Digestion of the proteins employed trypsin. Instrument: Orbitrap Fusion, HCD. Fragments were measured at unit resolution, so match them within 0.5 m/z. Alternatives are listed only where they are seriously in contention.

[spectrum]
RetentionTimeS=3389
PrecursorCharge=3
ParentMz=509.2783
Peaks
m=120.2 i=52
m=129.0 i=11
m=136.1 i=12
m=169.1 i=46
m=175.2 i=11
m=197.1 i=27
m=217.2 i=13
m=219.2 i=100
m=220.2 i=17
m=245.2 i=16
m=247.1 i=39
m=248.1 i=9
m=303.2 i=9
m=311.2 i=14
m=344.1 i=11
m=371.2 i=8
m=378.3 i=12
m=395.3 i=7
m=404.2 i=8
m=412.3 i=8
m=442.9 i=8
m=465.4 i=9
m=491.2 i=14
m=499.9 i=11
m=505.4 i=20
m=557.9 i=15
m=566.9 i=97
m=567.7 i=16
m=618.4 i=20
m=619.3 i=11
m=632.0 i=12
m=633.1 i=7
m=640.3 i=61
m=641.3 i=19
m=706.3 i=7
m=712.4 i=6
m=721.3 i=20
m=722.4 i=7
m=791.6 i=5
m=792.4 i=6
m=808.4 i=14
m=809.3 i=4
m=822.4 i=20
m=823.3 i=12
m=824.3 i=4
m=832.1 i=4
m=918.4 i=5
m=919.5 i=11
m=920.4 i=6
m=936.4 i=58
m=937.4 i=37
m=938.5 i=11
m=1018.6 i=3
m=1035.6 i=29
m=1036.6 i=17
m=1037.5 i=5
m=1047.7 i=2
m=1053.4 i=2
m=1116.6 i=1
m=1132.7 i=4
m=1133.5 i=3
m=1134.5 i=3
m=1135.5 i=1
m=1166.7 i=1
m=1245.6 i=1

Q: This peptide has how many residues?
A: 13 residues in total.

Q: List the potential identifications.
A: FVFPVNTCLTTRK
ID confidence: very strong, 99%
Runners-up: none

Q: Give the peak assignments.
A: F immonium = 120.2 | y1-H2O = 129.0 | a2 = 219.2 | b2 = 247.1 | y2 = 303.2 | y10+++ = 378.3 | y3 = 404.2 | b4 = 491.2 | y4 = 505.4 | y10-H2O++ = 557.9 | y10++ = 566.9 | y5 = 618.4 | y5 isotope = 619.3 | y11++ = 640.3 | y6 = 721.3 | y6 isotope = 722.4 | y7 = 822.4 | y7 isotope = 823.3 | y8-H2O = 918.4 | y8-NH3 = 919.5 | y8-NH3 isotope = 920.4 | y8 = 936.4 | y8 isotope = 937.4 | y9-NH3 = 1018.6 | y9 = 1035.6 | y9 isotope = 1036.6 | y10 = 1132.7

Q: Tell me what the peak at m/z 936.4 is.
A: The peak at m/z 936.4 comes from y8, that is, the last 8 residues (NTCLTTRK), charge 1+.